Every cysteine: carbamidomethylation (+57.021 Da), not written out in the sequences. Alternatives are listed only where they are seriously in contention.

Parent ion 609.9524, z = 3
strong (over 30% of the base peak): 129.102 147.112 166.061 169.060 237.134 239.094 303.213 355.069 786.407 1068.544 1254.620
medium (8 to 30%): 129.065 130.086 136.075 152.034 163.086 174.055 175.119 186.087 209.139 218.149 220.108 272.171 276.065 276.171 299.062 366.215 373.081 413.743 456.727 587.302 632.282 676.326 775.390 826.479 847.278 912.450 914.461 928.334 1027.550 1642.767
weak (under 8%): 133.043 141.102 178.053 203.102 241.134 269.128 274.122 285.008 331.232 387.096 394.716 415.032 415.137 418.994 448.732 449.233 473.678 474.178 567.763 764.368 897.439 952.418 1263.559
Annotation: y1 = 175.119, y2 = 303.213, y5 = 676.326, y6 = 775.390, y7 = 912.450, y7^2 = 456.727, y9 = 1068.544, y10 = 1254.620, y12^2 = 764.368, y13 = 1642.767, b2 = 186.087, b2-NH3 = 169.060, b10-H2O^2 = 567.763, b11-H2O = 1263.559, b11-H2O^2 = 632.282, Imm-C(cam) = 133.043
Candidate: GQDCIWGVHVEEDKR, 0.99
Mods: only the fixed ones; Precursor error: -0.9 ppm; Bond coverage: 9 of 14; From protein: Seizure protein 6 homolog (SEZ6, Q53EL9); Residues: 616-630; Measured neutral mass: 1826.835 Da; Residues the ladder does not order: G1-Q2, C4-I5, G7-V8, E11-D13

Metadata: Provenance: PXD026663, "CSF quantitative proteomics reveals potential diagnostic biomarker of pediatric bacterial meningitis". Sample organism: Homo sapiens. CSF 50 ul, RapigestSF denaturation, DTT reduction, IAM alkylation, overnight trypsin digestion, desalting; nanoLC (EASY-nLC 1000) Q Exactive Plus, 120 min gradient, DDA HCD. Sample conditions: material: cerebrospinal fluid. The proteins had been digested by trypsin. The software merged each recognised isotope cluster into one peak at charge 1.